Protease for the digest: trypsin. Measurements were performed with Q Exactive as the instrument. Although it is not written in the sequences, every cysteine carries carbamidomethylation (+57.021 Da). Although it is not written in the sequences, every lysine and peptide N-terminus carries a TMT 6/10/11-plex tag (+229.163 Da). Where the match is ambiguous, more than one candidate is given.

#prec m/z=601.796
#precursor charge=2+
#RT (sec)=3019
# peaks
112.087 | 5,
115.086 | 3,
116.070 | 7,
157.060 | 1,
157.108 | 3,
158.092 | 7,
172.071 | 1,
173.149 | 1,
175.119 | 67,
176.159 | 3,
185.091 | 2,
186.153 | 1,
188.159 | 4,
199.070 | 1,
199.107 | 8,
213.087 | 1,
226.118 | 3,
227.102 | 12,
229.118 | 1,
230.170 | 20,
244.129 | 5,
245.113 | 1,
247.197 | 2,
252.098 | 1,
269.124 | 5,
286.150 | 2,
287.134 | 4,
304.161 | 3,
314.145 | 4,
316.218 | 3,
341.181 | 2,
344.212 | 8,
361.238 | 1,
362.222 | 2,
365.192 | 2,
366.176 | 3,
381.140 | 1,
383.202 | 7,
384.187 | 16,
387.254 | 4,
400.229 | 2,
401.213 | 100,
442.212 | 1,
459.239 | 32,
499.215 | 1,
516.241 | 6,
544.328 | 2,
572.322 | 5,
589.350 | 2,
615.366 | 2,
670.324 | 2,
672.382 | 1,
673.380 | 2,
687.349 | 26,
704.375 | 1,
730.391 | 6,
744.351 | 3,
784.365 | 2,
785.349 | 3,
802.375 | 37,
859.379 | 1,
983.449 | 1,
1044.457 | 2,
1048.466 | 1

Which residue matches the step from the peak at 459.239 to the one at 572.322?
Between the peaks lies a gap of 113.083, matching leucine or isoleucine (L/I), for which the residue mass is 113.084.

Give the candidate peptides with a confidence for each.
NDLDDPER, probability 99%

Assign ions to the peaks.
112.087  Imm-R-NH3
157.108  y1-H2O
158.092  y1-NH3
175.119  y1
185.091  int DP-CO
199.107  int PE-CO
213.087  int DP
227.102  int PE
229.118  int DL
230.170  cleaved tag
286.150  y2-H2O
287.134  y2-NH3
304.161  y2
316.218  a1
344.212  b1
383.202  y3-H2O
384.187  y3-NH3
401.213  y3
442.212  b2-NH3
459.239  b2
499.215  y4-NH3
516.241  y4
544.328  a3
572.322  b3
670.324  b4-NH3
687.349  b4
744.351  y6
784.365  b5-H2O
785.349  b5-NH3
802.375  b5
859.379  y7

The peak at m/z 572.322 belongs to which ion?
You are looking at b3 at m/z 572.322, which corresponds to the first 3 residues (NDL), charge 1+.

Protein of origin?
Splicing factor 3B subunit 3 (SF3B3, Q15393), residues 276 to 283.